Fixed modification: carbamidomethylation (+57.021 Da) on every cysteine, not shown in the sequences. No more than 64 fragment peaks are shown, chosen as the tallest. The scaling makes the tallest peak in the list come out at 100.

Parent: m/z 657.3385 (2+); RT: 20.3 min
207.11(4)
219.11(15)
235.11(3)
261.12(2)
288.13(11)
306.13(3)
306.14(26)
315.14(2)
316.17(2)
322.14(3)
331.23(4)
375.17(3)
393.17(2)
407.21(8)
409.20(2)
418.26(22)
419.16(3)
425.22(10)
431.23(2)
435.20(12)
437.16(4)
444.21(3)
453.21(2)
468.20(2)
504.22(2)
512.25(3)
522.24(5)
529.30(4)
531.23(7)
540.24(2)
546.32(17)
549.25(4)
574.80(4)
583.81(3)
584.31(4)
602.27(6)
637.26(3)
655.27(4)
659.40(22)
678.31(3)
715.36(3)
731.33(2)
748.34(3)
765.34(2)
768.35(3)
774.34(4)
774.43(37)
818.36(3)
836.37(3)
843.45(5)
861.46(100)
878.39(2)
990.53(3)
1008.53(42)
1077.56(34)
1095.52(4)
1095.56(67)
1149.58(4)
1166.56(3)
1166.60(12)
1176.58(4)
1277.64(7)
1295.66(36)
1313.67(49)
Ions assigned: 331.23: y3 | 418.26: y4 | 546.32: y5 | 659.40: y6 | 774.43: y7 | 861.46: y8 | 431.23: y8^2 | 1008.53: y9 | 1095.56: y10 | 1166.60: y11 | 583.81: y11^2 | 219.11: b2 | 306.14: b3 | 453.21: b4 | 540.24: b5 | 655.27: b6 | 768.35: b7 | 529.30: y5-NH3 | 843.45: y8-H2O | 990.53: y9-H2O | 1077.56: y10-H2O | 574.80: y11-H2O^2 | 288.13: b3-H2O | 435.20: b4-H2O | 522.24: b5-H2O | 637.26: b6-H2O | 878.39: b8-H2O | 425.22: a4 | 512.25: a5 | 1313.67: p | 207.11: SF-CO internal | 235.11: SF internal | 322.14: SFS internal | 437.16: SFSD internal | 444.21: SDLQ internal | 584.31: y11^2 isotope
Candidates:
- FASFSDLQSALK (high)
Theoretical neutral mass: 1312.6663 Da; Error: -2.9 ppm; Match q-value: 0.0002; Species: Akkermansia muciniphila; Termini: one end was not made by the enzyme; Stretches of unproven order: A10-K12

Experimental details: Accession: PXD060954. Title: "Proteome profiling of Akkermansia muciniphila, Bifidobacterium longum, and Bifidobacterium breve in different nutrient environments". Taxonomy: Akkermansia muciniphila ATCC BAA-835. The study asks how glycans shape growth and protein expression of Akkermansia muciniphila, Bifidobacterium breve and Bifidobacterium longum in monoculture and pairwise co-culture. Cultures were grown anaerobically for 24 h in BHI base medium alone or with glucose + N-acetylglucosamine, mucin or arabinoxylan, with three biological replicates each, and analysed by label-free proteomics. Experimental condition: strain: ATCC BAA-835; treatment: monoculture; medium: BHI base medium; material: cell pellet; time: 24 h. Proteins were digested with trypsin. The instrument was timsTOF Pro.